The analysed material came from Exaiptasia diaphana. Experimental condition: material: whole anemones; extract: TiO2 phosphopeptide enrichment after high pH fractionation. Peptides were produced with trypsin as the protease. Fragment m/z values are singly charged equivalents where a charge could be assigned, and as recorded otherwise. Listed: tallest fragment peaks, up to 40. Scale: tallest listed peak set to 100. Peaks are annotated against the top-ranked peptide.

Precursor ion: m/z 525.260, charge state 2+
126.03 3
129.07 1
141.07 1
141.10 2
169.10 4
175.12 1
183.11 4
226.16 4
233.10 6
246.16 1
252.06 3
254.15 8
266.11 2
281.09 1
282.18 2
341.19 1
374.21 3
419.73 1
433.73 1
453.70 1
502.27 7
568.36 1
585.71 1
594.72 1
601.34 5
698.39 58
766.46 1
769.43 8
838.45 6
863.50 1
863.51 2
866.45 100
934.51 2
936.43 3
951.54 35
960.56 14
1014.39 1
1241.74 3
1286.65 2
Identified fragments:
175.12: y1 +R
246.16: y2 +A
374.21: y3 +Q
502.27: y4 +Q
601.34: y5 +V
698.39: y6 +P
769.43: y7 +A
936.43: y8 +S[Phospho]
281.09: b2 +IS[Phospho]
341.19: y6-17(2+)
838.45: y8-98
419.73: y8-98(2+)
183.11: b2-98
254.15: b3-98
Best candidate: IS[Phospho]APVQQAR, confident
Modified residues: phosphorylation on S2
Calculated mass: 1048.5067 Da
Bonds covered: 8 of 8
Order not shown by the fragments: none